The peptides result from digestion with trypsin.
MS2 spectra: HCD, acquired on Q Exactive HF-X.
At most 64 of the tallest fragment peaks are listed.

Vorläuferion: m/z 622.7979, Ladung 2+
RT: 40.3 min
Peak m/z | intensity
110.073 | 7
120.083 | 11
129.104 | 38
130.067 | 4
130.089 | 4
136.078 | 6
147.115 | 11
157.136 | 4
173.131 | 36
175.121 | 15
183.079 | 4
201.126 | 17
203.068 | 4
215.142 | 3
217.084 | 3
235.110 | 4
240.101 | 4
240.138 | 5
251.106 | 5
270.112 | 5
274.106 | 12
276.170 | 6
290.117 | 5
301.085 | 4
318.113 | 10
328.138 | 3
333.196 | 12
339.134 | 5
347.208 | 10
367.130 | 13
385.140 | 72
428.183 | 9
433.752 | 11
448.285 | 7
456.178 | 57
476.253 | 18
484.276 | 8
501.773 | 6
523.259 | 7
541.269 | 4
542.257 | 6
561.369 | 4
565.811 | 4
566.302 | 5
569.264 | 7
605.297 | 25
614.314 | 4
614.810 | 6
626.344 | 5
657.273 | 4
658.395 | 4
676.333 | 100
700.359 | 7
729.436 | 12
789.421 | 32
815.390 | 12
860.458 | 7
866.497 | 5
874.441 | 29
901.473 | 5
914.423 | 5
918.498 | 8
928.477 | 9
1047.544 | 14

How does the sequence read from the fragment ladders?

The precursor's neutral mass is 1243.581 Da, given m/z 622.7979 and charge 2+.

y-ion ladder, read starting at the C-terminus, from H2O plus a proton (19.018):
y1 175.121: +156.103 = R
y2 276.170: +101.049 = T
y3 347.208: +71.038 = A
y4 476.253: +129.045 = E
y5 605.297: +129.044 = E
y6 676.333: +71.036 = A
y7 789.421: +113.088 = L/I
y8 860.458: +71.037 = A
How far from the last y ion to MH+? 384.13 = a gap of unknown composition

For the b series, read from the N-terminus and start from a proton (1.007):
b ion 183.079: +182.072 = a gap of unknown composition
b ion 270.112: +87.033 = S
b ion 385.140: +115.028 = D
b ion 456.178: +71.038 = A
b ion 569.264: +113.086 = L/I

Together the steps give [182.072]SDALAEEATR, with each open stretch written as its mass. Leu and Ile weigh the same, so both are written L.

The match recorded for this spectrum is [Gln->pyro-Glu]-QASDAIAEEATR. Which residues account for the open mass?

- [Gln->pyro-Glu]-QA: calculated 182.069, observed 182.072
Calculated mass 1243.568 Da; observed 1243.581 Da.

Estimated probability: 0.99
Matched peaks: 175.12 = y1; 276.17 = y2; 347.21 = y3; 476.25 = y4; 605.30 = y5; 676.33 = y6; 789.42 = y7; 860.46 = y8; 183.08 = b2; 270.11 = b3; 385.14 = b4; 456.18 = b5; 569.26 = b6; 367.13 = b4-H2O; 428.18 = a5; 541.27 = a6; 203.07 = int SD; 274.11 = int ASD